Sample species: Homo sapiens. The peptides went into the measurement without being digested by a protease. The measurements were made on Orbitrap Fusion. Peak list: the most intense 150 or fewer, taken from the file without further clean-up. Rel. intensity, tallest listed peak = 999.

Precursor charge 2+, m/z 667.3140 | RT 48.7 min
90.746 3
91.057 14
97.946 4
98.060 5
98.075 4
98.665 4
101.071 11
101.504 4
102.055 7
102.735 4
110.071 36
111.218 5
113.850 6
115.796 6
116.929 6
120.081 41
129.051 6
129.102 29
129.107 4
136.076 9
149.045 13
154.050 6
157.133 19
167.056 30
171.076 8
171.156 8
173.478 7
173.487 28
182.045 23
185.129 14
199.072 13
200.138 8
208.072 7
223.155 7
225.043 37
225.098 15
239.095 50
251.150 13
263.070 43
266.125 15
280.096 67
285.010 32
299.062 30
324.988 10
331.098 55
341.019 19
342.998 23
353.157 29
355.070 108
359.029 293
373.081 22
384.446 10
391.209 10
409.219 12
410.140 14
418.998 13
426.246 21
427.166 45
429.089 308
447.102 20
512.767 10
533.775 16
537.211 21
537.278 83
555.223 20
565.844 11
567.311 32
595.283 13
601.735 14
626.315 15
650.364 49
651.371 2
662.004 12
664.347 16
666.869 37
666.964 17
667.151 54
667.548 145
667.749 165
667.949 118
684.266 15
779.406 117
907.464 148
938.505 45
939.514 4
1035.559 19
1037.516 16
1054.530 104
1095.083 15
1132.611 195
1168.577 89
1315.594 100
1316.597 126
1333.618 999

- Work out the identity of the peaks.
  101.071  imm(Q)
102.055  imm(E)
110.071  imm(H)
120.081  imm(F)
157.133  a2
185.129  b2
263.070  y2-NH3
280.096  y2
353.157  int. SHQ
391.209  b4-H2O
409.219  b4
410.140  y3-NH3
427.166  y3
537.211  y4-H2O
537.278  b5
555.223  y4
650.364  b6
651.371  b6 13C
684.266  y5
779.406  b7
907.464  b8
1054.530  b9
1168.577  b10
1333.618  prec

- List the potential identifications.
  ALSHQLEQFNM[Oxidation]
Confidence: firm, 99%
Competing matches: -